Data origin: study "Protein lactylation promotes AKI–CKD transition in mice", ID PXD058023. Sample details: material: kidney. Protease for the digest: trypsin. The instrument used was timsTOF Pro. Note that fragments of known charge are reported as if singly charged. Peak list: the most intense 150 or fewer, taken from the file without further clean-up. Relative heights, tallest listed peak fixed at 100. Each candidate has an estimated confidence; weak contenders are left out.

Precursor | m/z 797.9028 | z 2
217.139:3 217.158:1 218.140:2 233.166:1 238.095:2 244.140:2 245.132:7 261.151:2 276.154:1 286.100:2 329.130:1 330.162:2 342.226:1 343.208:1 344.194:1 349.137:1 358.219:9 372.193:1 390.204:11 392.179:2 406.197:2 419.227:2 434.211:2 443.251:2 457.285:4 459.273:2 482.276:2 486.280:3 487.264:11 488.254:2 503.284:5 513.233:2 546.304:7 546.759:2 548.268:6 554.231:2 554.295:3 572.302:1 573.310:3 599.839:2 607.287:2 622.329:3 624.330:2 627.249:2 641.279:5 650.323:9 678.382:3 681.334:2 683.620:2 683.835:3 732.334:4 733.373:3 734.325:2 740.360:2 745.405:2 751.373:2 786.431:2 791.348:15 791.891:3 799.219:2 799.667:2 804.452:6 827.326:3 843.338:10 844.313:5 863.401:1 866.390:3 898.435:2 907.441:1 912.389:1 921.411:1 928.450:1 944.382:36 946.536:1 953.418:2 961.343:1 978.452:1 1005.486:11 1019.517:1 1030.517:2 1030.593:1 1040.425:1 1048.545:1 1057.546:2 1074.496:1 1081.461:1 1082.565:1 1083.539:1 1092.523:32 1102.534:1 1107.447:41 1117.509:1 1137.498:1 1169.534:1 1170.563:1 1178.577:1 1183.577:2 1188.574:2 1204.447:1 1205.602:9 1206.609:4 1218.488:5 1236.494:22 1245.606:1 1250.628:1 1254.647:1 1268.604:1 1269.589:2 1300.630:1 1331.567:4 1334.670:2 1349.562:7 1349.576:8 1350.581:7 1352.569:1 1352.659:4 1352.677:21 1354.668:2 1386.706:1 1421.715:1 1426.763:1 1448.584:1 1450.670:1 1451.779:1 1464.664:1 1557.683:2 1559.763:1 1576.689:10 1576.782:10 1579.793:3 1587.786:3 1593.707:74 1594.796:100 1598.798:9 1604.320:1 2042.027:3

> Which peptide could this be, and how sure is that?
ELFLSK(+86.04)NEEASNK, highly likely, 90%

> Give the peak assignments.
1594.796 [p], 1092.523 [y9], 1352.677 [y11], 791.348 [y7], 390.204 [b3], 1005.486 [y8], 1205.602 [y10], 548.268 [y5], 804.452 [b6], 503.284 [b4], 1206.609 [y10 iso1], 733.373 [y12^2], 786.431 [b6-H2O], 1334.670 [b11], 1030.517 [b8-NH3], 1188.574 [y10-NH3], 419.227 [y4], 261.151 [y2], 546.759 [y9^2], 572.302 [b5-H2O], 372.193 [b3-H2O], 1074.496 [y9-H2O]

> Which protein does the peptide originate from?
Guanylate-binding protein 6 (Gbp6, A0A0G2JDV3), residues 390 to 402 (shared; other genes: 2).

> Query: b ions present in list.
b3, b4, b6 and b11.

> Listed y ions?
y2, y4, y5, y7, y8, y9, y10, y11 and y12.